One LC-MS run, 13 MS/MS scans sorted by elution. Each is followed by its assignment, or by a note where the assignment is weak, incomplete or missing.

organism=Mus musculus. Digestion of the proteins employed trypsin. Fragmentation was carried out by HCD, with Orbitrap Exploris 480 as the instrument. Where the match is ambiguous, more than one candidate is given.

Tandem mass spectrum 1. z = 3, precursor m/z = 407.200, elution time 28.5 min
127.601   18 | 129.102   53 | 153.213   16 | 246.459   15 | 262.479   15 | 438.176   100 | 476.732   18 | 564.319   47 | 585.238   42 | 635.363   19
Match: HGQDFAGTMKK, fairly high
PTMs: none; Formula: C52H82N16O16S; Calculated mass: 1218.5815 Da; Share of listed intensity explained: 76%; Backbone bonds with an ion: 3 of 10; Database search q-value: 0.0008; Protein: Proto-oncogene vav (Vav1, P27870); Observed mass: 1218.578 Da
Assigned peaks: y1-H2O 129.10, b4 438.18, y5 564.32, b5 585.24, y6 635.36

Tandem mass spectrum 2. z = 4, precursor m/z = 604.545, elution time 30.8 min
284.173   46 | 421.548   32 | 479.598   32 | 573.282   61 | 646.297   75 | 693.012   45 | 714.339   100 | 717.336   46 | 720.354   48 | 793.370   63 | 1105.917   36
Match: GTVQTEEKPREDSQLASM(ox)QHK, low
Observed mass: 2414.151 Da
Assigned peaks: y2 284.17, y5 646.30, y12-H2O++ 714.34, y6 717.34, b13-H2O++ 720.35, b14++ 793.37

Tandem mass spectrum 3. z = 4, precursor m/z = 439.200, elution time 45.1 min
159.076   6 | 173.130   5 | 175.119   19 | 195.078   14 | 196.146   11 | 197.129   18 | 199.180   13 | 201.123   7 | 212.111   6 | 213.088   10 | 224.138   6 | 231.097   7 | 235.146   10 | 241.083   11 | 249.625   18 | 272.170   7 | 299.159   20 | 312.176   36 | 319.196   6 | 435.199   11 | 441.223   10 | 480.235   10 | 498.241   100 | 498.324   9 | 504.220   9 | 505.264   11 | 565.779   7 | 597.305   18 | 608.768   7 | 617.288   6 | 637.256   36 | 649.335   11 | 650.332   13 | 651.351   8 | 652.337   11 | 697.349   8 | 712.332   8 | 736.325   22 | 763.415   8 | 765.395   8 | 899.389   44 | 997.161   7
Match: EEYVRYDSDVGEHR, high
PTMs: none; Formula: C74H108N22O28; Calculated mass: 1752.7703 Da; Share of listed intensity explained: 47%; Backbone bonds with an ion: 7 of 13; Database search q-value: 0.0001; Observed mass: 1752.771 Da
Assigned peaks: y1 175.12, y3-H2O++ 212.11, a2 231.10, b2-H2O 241.08, y4++ 249.63, y5++ 299.16, y2 312.18, int RYD 435.20, y3 441.22, y4-H2O 480.24, y4 498.24, y5 597.31, y10-NH3++ 608.77, y10++ 617.29, y6 712.33

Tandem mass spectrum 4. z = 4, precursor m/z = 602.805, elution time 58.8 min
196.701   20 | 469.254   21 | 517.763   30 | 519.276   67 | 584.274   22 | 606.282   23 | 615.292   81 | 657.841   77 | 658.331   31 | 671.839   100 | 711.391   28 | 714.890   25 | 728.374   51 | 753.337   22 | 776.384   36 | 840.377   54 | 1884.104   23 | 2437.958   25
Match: KTDLSSHSQTSGILLSSM(ox)PSTSK, fairly high
PTMs: oxidation on M18; Formula: C99H170N28O39S; Calculated mass: 2407.1901 Da; Share of listed intensity explained: 54%; Backbone bonds with an ion: 6 of 22; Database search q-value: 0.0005; Protein: Adhesion G protein-coupled receptor E1 (Adgre1, Q61549); Observed mass: 2407.191 Da
Assigned peaks: y5 519.28, b12-H2O++ 606.28, b12++ 615.29, b13++ 671.84, b14++ 728.37, y7 753.34, y8 840.38

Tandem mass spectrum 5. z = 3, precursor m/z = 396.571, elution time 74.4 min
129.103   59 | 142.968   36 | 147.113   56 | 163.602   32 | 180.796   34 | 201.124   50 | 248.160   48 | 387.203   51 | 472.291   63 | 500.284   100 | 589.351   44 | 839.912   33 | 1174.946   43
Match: RETLVEVLTK, high
PTMs: none; Formula: C52H94N14O17; Calculated mass: 1186.6921 Da; Share of listed intensity explained: 65%; Backbone bonds with an ion: 5 of 9; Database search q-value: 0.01; Protein: Unconventional myosin-IXb (Myo9b, Q9QY06); Observed mass: 1186.691 Da
Assigned peaks: y1-H2O 129.10, y1 147.11, y2 248.16, b3 387.20, a4 472.29, b4 500.28, y5 589.35

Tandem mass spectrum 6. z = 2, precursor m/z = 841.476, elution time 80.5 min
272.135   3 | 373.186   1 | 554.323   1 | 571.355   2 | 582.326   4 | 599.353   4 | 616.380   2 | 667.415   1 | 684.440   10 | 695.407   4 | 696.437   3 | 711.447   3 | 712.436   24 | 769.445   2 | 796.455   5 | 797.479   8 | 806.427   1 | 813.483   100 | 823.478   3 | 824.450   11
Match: APGFVPGPWRLATRR isolated at M+1, very low / RALSTWGPVPYLPPK, very low
The fragments do not clearly separate these candidates.
Observed mass: 1680.937 Da (M+1 peak)
Assigned peaks for the first candidate: b4 373.19, y5-NH3 599.35, y5 616.38, y14-H2O++ 796.46

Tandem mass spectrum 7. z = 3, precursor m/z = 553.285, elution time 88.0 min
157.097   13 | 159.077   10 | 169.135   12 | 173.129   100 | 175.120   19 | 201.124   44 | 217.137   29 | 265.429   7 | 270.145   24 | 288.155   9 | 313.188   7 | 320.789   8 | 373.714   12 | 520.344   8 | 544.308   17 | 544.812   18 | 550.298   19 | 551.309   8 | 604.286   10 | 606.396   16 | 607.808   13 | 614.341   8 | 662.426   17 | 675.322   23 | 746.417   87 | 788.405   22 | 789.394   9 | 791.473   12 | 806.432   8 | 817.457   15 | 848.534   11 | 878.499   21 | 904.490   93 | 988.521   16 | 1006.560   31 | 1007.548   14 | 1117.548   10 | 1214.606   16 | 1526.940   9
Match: MLQAPESILAEHYR, high
PTMs: none; Formula: C73H116N20O22S; Calculated mass: 1656.8294 Da; Share of listed intensity explained: 19%; Backbone bonds with an ion: 7 of 13; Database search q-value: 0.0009; Protein: Nucleoside diphosphate kinase, mitochondrial (Nme4, Q9WV84); Observed mass: 1656.833 Da
Assigned peaks: y1 175.12, a2 217.14, y4 604.29, y10++ 607.81, y5 675.32, y6 788.41, y8 988.52, y9 1117.55, y10 1214.61
Likely also present: SISAPVIFDR, charge 2, m/z 552.81; its peaks: b2 201.12, b3 288.16, y4 550.30, y6 746.42, y7 817.46, y8 904.49

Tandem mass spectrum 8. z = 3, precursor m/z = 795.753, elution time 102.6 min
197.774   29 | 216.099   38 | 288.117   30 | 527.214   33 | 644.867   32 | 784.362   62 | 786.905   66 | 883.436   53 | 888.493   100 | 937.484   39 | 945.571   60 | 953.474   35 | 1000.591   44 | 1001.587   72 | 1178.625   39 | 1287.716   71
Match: NTSHSSGLVSQPSGTPSAILFLGK, fairly high
PTMs: none; Formula: C104H169N29O35; Calculated mass: 2384.2336 Da; Share of listed intensity explained: 39%; Backbone bonds with an ion: 6 of 23; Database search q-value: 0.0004; Protein: [F-actin]-monooxygenase MICAL1 (Mical1, Q8VDP3); Observed mass: 2384.237 Da
Assigned peaks: b2 216.10, b5 527.21, b8 784.36, b9 883.44, y9 945.57, y13 1287.72

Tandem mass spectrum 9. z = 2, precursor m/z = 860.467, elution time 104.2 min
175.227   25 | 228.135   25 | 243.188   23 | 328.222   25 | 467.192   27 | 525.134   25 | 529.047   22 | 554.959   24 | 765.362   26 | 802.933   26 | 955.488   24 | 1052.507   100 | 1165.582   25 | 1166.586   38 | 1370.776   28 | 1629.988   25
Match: TLLVQLPDSNYSTLR, low
Observed mass: 1718.919 Da
Assigned peaks: b3 328.22, y9 1052.51, y10 1165.58

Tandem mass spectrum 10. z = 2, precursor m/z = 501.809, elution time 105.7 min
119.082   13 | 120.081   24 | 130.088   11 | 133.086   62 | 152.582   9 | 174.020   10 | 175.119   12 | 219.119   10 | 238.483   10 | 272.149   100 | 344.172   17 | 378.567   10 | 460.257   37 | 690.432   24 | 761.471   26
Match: GAIAFALAIR, fairly high
PTMs: none; Formula: C47H79N13O11; Calculated mass: 1001.6022 Da; Share of listed intensity explained: 33%; Backbone bonds with an ion: 4 of 9; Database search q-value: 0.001; Protein: Sodium/hydrogen exchanger 9 (Slc9a9, Q8BZ00); Observed mass: 1001.603 Da
Assigned peaks: Imm-F 120.08, y1 175.12, b5 460.26, y6 690.43, y7 761.47

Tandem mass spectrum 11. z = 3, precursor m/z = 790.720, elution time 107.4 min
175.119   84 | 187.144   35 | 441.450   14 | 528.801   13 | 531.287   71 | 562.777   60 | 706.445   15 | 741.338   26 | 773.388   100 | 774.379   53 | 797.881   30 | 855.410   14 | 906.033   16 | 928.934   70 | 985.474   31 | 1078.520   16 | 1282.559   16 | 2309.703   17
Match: TLWLFDINQDPEERHDVSR, fairly high
PTMs: none; Formula: C104H156N30O34; Calculated mass: 2369.1400 Da; Share of listed intensity explained: 54%; Backbone bonds with an ion: 8 of 18; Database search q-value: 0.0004; Protein: Arylsulfatase B (Arsb, P50429); Observed mass: 2369.138 Da
Assigned peaks: y1 175.12, a2 187.14, y9++ 562.78, y12++ 741.34, y13++ 797.88, y14++ 855.41, y15++ 928.93, y16++ 985.47, y17++ 1078.52

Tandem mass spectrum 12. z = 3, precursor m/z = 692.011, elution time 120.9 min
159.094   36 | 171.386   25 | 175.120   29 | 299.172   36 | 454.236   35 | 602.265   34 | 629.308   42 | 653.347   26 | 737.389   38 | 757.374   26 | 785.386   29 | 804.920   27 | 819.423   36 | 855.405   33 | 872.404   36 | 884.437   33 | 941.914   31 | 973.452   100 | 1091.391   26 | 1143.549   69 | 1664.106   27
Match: LANVLSWM(ox)GLTDQNGPWR, fairly high
PTMs: oxidation on M8; Formula: C92H140N26O27S; Calculated mass: 2073.0102 Da; Share of listed intensity explained: 48%; Backbone bonds with an ion: 7 of 17; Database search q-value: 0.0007; Observed mass: 2073.011 Da
Assigned peaks: Imm-W 159.09, y1 175.12, b3 299.17, y5 629.31, y6 757.37, y7 872.40, y8 973.45, y10 1143.55

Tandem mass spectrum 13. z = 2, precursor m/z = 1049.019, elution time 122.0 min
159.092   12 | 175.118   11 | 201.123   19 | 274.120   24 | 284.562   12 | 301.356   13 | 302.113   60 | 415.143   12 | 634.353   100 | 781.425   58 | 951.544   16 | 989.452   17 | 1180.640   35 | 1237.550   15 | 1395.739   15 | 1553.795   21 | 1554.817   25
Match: DWLEGTSQGATGIFPGSFVK, fairly high
PTMs: none; Formula: C96H141N23O30; Calculated mass: 2096.0215 Da; Share of listed intensity explained: 73%; Backbone bonds with an ion: 7 of 19; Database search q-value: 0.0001; Protein: Neutrophil cytosol factor 4 (Ncf4, P97369); Observed mass: 2096.023 Da
Assigned peaks: Imm-W 159.09, a2 274.12, b2 302.11, y6 634.35, y7 781.43, y9 951.54, y12 1180.64, y14 1395.74, y16 1553.80